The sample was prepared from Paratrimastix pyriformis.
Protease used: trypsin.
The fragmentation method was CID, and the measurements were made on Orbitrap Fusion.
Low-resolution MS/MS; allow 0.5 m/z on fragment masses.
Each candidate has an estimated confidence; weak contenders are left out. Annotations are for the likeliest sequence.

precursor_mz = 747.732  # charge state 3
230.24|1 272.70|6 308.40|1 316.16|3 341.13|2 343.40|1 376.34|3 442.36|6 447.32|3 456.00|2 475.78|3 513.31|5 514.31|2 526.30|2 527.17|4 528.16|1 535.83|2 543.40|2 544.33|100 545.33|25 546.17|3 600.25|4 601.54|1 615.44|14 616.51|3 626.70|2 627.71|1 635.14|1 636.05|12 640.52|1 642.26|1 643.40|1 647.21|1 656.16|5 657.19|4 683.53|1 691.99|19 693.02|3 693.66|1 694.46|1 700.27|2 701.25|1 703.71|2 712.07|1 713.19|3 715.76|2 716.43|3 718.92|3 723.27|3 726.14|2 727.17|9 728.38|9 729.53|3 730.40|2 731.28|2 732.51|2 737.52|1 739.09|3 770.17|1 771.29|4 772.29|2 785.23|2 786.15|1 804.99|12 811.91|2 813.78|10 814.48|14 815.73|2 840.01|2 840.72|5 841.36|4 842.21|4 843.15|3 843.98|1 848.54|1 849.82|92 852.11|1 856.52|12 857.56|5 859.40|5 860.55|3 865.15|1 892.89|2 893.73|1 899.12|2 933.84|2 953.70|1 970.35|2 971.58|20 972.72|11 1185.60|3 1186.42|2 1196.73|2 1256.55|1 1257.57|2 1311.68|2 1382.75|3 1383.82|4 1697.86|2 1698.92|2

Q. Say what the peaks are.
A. y1 (376.34) | y2 (447.32) | y3 (544.33) | y3++ (272.70) | y4 (615.44) | y6 (859.40) | y10++ (636.05) | b2 (442.36) | b3 (513.31) | b4 (600.25) | b6 (728.38) | b8 (856.52) | b9 (971.58) | b12 (1311.68) | b13 (1382.75) | b13++ (691.99) | b15++ (813.78) | b16 (1697.86) | b16++ (849.82) | b15-H2O++ (804.99) | b3 iso1 (514.31) | y3 iso1 (545.33) | y4 iso1 (616.51) | b6 iso1 (729.53) | b8 iso1 (857.56) | y6 iso1 (860.55) | b9 iso1 (972.72) | b16 iso1 (1698.92)

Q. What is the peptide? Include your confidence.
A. [TMT6plex]-LVASGAGADPQDADEAPAK[TMT6plex] (confidence 0.99)

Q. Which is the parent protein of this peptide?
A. Condensin-2 complex subunit H2 (PAPYR_10962, A0ABQ8U6N2), residues 473 to 491.

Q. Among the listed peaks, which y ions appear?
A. y1, y2, y3, y4, y6 and y10.

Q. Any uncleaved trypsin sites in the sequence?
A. None.